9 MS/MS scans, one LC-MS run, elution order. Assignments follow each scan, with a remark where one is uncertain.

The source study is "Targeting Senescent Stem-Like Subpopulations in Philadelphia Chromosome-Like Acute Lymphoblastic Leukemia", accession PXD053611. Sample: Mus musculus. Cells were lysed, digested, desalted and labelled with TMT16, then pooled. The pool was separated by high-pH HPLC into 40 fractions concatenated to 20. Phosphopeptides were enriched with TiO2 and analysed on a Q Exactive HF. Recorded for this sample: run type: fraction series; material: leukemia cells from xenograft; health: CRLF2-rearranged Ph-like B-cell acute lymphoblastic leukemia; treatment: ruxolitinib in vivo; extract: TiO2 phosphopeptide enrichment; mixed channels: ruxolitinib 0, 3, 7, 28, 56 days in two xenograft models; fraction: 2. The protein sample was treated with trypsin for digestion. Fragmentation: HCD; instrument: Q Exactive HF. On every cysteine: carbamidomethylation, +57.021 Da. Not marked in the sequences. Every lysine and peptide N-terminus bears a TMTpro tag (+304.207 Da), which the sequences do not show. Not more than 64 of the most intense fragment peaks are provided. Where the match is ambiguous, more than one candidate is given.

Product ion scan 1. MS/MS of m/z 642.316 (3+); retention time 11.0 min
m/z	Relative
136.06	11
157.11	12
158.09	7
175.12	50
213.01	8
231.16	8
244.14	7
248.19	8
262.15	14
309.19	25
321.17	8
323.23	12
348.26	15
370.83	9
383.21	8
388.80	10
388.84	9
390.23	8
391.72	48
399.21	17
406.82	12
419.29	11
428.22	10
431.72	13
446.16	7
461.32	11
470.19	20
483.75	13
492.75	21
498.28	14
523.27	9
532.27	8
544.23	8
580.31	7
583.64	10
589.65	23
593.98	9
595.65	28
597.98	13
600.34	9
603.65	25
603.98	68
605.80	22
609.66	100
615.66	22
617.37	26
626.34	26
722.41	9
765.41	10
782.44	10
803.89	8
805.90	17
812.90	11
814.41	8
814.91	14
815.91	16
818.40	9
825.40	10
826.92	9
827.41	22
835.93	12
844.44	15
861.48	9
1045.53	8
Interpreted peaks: y1+ (175.12), y2+ (262.15), y3+ (399.21), y4+ (498.28), y5+ (626.34), y6+ (782.44), y6++ (391.72), y8++ (492.75), y10++ (605.80), b1+ (461.32), b1++ (231.16), y1-H2O+ (157.11), y1-NH3+ (158.09), y2-H2O+ (244.14), y6-NH3+ (765.41), y6-NH3++ (383.21), y8-H2O++ (483.75), b3-H3PO4+ (617.37), b3-H3PO4++ (309.19), b7-H3PO4+ (1045.53), b7-H3PO4++ (523.27), b12-H3PO4++ (826.92), prec-H3PO4+++ (609.66)
Best hit: RSS(ph)PESDRQVHSR
Certainty: 90%
Other possibilities: RS(ph)SPESDRQVHSR [5%]
Modifications: phosphorylation on S3 | Bonds covered: 9 of 12 | Species: Mus musculus

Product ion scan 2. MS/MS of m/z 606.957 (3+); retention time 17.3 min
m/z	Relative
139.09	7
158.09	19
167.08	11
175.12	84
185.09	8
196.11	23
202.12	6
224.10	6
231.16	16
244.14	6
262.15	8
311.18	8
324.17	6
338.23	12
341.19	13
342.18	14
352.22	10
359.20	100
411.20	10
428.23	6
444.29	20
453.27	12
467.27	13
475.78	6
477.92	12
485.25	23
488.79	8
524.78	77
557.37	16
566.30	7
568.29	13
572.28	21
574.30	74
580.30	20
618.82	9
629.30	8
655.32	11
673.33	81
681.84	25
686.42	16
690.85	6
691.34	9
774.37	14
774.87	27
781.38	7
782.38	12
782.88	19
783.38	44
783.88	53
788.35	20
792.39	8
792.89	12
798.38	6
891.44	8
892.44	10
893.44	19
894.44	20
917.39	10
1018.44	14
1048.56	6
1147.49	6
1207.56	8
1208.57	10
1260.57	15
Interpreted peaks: y1+ (175.12), y2+ (262.15), y3+ (359.20), b1++ (231.16), b3++ (352.22), b5++ (467.27), b6+ (1048.56), b6++ (524.78), b8++ (618.82), y1-NH3+ (158.09), y2-H2O+ (244.14), y3-H2O+ (341.19), y3-NH3+ (342.18), y4-H3PO4+ (428.23), y5-H3PO4+ (485.25), y6-H3PO4+ (572.28), y7-H3PO4+ (673.33), y8-H3PO4+ (788.35), y9-H3PO4+ (917.39), y10-H3PO4+ (1018.44), y11-H3PO4+ (1147.49), y12-H3PO4+ (1260.57), b2-NH3+ (557.37), b3-NH3+ (686.42), b7-H2O++ (566.30), b10-H3PO4++ (681.84), prec-H3PO4+++ (574.30), internal PS-H2O (167.08), internal PS (185.09)
Best hit: RLETEDTSGS(ph)PSR
Certainty: 99%
Modifications: phosphorylation on S10 | Bonds covered: 8 of 12 | Species: Mus musculus

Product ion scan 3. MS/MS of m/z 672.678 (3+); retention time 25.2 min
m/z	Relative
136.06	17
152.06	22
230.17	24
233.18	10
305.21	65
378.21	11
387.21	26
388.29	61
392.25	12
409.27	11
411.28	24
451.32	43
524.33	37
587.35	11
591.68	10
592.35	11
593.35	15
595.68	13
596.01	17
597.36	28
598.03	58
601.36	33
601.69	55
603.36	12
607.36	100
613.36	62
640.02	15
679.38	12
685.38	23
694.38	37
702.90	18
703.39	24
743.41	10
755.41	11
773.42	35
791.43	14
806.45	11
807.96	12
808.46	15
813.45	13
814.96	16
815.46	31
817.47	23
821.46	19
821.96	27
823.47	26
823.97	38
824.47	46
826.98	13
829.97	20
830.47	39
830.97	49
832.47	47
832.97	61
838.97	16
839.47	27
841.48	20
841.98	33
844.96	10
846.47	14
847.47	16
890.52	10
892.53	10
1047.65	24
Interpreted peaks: y1+ (451.32), y4++ (411.28), y6+ (1047.65), y6++ (524.33), b1+ (392.25), prec-H3PO4+++ (640.02), cleaved tag (305.21)
Best hit: SS(ph)RSS(ph)PELTRK
Certainty: 55%
Other possibilities: SSRS(ph)S(ph)PELTRK [20%]; SS(ph)RS(ph)SPELTRK [10%]
Species: Mus musculus

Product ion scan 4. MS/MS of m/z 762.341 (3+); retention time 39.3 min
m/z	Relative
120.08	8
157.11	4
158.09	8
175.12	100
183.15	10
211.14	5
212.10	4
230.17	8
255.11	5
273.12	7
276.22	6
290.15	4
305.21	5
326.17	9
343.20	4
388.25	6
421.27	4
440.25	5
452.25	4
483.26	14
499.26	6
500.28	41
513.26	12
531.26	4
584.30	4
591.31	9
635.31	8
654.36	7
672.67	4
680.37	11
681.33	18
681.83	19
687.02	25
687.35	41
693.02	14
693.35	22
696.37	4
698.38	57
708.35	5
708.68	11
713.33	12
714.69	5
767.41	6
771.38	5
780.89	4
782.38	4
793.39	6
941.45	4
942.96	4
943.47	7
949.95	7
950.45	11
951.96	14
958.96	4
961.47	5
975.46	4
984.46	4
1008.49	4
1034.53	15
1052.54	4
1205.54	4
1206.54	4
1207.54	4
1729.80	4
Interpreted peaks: y1+ (175.12), y2+ (290.15), y4+ (500.28), y6+ (698.38), b1+ (452.25), y1-H2O+ (157.11), y1-NH3+ (158.09), y2-NH3+ (273.12), y4-NH3+ (483.26), y5-NH3+ (584.30), y6-H2O+ (680.37), y7-H3PO4+ (767.41), b3-CH4SO+ (635.31), b4-CH4SO+ (782.38), internal PLD (326.17), imm(F) (120.08), cleaved tag (305.21)
Best hit: M(ox)SCFSRPSM(ox)S(ph)PTPLDR
Certainty: 80%

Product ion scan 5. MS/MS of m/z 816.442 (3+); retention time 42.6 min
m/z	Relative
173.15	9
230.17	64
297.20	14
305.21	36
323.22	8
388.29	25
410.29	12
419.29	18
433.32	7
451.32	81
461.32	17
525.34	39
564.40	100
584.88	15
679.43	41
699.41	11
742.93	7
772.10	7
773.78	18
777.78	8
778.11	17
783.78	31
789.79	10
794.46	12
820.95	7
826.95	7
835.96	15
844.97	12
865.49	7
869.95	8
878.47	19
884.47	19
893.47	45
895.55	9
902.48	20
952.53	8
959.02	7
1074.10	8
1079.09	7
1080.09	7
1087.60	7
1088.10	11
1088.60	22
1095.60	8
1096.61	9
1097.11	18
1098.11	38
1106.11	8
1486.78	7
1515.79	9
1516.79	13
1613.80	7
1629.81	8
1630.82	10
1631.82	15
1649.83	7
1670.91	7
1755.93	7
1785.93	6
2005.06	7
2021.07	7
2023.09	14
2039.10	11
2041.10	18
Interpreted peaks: y1+ (451.32), y2+ (564.40), y3+ (679.43), y4+ (794.46), y5+ (865.49), y6+ (952.53), b1+ (461.32), b4-H3PO4++ (525.34), b7-H3PO4++ (699.41), b8-H3PO4++ (742.93), b10-H3PO4+ (1670.91), b10-H3PO4++ (835.96), b11-H3PO4+ (1785.93), b11-H3PO4++ (893.47), prec-H3PO4+++ (783.78), cleaved tag (305.21)
Best hit: RKSS(ph)FSNSADDIK
Certainty: 80%
Other possibilities: RKS(ph)SFSNSADDIK [15%]
Species: Mus musculus

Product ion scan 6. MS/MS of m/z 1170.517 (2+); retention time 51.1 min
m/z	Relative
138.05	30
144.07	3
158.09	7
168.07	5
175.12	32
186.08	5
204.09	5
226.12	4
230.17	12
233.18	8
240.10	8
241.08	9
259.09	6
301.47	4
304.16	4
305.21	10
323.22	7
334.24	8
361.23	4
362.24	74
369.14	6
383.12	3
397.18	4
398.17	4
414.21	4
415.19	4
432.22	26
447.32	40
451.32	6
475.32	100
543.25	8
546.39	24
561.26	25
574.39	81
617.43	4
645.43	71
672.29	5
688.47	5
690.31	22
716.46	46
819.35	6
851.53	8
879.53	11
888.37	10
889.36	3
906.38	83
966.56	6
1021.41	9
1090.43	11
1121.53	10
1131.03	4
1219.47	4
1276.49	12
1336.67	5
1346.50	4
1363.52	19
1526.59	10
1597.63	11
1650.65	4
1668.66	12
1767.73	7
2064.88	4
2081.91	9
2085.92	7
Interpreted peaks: y1+ (175.12), y2+ (304.16), y3+ (432.22), y4+ (561.26), y5+ (690.31), y6+ (819.35), y7+ (906.38), y8+ (1021.41), b1+ (362.24), b2+ (475.32), b3+ (574.39), b4+ (645.43), b5+ (716.46), b6+ (879.53), b7+ (966.56), y1-NH3+ (158.09), y3-H2O+ (414.21), y3-NH3+ (415.19), y4-H2O+ (543.25), y5-H2O+ (672.29), y7-H2O+ (888.37), y7-NH3+ (889.36), y9-H3PO4+ (1090.43), y10-H3PO4+ (1219.47), y11-H3PO4+ (1276.49), y12-H3PO4+ (1363.52), y13-H3PO4+ (1526.59), y14-H3PO4+ (1597.63), y15-H3PO4+ (1668.66), y16-H3PO4+ (1767.73), b11-H3PO4+ (1336.67), a1+ (334.24), a2+ (447.32), a3+ (546.39), a4+ (617.43), a5+ (688.47), a6+ (851.53), prec-H3PO4++ (1121.53), internal EE-H2O (241.08), internal EE (259.09), cleaved tag (305.21)
Best hit: GLVAAYSGES(ph)DSEEEQER
Certainty: 99%
Modifications: phosphorylation on S10 | Bonds covered: 15 of 17 | Species: Mus musculus

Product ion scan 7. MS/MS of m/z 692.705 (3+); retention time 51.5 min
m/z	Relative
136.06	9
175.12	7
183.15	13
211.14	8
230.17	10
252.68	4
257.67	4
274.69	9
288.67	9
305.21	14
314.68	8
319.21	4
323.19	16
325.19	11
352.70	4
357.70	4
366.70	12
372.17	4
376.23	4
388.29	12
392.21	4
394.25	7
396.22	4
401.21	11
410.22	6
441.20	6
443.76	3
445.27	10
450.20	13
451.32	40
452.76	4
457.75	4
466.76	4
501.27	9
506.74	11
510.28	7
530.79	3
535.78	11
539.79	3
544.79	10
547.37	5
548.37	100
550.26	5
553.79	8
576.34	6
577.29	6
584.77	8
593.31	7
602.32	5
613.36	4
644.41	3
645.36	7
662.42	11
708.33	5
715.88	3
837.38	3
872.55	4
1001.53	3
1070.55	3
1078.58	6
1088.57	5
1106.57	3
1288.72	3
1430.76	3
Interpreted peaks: y1+ (451.32), y2+ (548.37), y2++ (274.69), y3+ (662.42), y5+ (872.55), b2+ (576.34), b2++ (288.67), b3++ (372.17), y3-H2O+ (644.41), b3-H3PO4+ (645.36), b3-H3PO4++ (323.19), b4-H3PO4++ (366.70), b5-H3PO4++ (410.22), b5-H2O++ (450.20), b6-H3PO4++ (466.76), b6-H2O++ (506.74), b7-H3PO4++ (510.28), b7-H2O++ (550.26), b8-H3PO4+ (1106.57), b8-H3PO4++ (553.79), b9-H3PO4++ (602.32), b11-H3PO4+ (1430.76), b11-H3PO4++ (715.88), internal PL-CO (183.15), internal PL (211.14), internal PLN (325.19), cleaved tag (305.21)
Best hit: RDS(ph)SSLSSPLNPK
Certainty: 99%
Modifications: phosphorylation on S3 | Bonds covered: 6 of 12 | Species: Mus musculus

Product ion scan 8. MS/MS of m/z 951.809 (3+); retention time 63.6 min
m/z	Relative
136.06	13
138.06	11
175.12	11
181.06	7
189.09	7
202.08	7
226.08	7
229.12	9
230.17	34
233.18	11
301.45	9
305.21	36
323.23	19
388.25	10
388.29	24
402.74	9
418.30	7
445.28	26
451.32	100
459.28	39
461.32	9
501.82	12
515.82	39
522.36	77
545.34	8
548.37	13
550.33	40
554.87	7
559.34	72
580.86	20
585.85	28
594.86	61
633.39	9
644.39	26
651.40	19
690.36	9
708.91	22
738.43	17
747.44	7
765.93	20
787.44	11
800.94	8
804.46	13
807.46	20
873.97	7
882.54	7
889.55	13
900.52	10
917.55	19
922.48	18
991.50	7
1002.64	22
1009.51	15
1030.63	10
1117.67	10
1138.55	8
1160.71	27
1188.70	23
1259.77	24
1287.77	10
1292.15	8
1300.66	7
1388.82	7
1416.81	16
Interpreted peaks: y1+ (451.32), y2+ (522.36), y3+ (651.40), y4+ (738.43), b1+ (461.32), b4+ (747.44), b5+ (804.46), b5++ (402.74), b6+ (917.55), b6++ (459.28), b7+ (1030.63), b7++ (515.82), b8+ (1117.67), b8++ (559.34), b9+ (1188.70), b9++ (594.86), b10+ (1287.77), b10++ (644.39), b11+ (1416.81), b11++ (708.91), b12++ (765.93), b14++ (873.97), y3-H2O+ (633.39), y5-H3PO4+ (807.46), y6-H3PO4+ (922.48), y7-H3PO4+ (1009.51), y8-H3PO4+ (1138.55), b5-NH3+ (787.44), b6-NH3+ (900.52), b8-H2O++ (550.33), b9-H2O++ (585.85), a6+ (889.55), a7+ (1002.64), a9+ (1160.71), a10+ (1259.77), a11+ (1388.82), internal NS (202.08), internal VE (229.12), cleaved tag (305.21)
Best hit: RASQGLISAVENSESDS(ph)SEAK
Certainty: 95%
Other possibilities: RASQGLISAVENSESDSS(ph)EAK [5%]
Modifications: phosphorylation on S17 | Bonds covered: 15 of 20 | Species: Mus musculus

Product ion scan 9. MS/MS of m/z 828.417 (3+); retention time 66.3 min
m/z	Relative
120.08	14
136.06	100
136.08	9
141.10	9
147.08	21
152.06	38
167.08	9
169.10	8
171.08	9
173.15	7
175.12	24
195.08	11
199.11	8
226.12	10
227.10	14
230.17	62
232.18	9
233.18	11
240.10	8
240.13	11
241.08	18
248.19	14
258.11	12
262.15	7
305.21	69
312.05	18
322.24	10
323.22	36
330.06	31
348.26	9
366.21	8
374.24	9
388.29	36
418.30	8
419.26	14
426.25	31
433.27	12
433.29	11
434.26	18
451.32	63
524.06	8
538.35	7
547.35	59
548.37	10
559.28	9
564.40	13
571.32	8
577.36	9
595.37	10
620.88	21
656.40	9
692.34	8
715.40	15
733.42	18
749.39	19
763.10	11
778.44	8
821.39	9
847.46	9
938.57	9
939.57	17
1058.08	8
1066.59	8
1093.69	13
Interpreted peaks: y1+ (451.32), y2+ (538.35), y3+ (595.37), b1+ (433.27), b2++ (433.29), b4+ (1093.69), b4++ (547.35), b5++ (620.88), b6++ (656.40), y3-H2O+ (577.36), imm(F) (120.08), cleaved tag (305.21)
Best hit: QKLDFAENS(ph)S(ph)GSK
Certainty: 95%
Modifications: phosphorylation on S9 and phosphorylation on S10 | Bonds covered: 8 of 12 | Species: Mus musculus